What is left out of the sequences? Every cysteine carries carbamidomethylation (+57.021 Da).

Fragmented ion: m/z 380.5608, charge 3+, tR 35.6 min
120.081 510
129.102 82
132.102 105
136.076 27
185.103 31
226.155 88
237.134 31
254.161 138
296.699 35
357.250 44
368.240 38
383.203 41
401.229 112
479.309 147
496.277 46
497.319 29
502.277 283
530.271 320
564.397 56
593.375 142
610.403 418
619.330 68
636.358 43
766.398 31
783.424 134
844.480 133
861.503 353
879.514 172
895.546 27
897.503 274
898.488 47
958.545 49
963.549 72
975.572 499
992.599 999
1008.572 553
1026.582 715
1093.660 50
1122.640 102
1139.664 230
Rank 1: FPREPRPKL
Conf.: 99%
Modified residues: none | Molecular formula: C53H86N16O12 | Backbone bonds with an ion: 6 of 8 | Source protein: mRNA decay activator protein ZFP36L2 (ZFP36L2, P47974) | Protein positions: 246-254 | Protein's organism: Homo sapiens | Order taken from the database: P5-R6, P7-K8
Ions assigned:
ion	m/z
imm(F)	120.08
y1	132.10
PK internal	226.16
PR internal	254.16
y3	357.25
PRE internal	383.20
b3	401.23
PRPK internal	479.31
b8-NH3++	496.28
a4	502.28
b4	530.27
y5-NH3	593.38
y5	610.40
PREPR internal	636.36
b6-NH3	766.40
b6	783.42
y7	895.55
y8-NH3	975.57
y8	992.60
b8	1008.57
parent	1139.66

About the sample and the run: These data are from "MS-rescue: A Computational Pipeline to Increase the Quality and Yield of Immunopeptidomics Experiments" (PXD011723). Taxon: Homo sapiens. No enzymatic digestion preceded the measurement of these peptides. MS used: Orbitrap Fusion Lumos.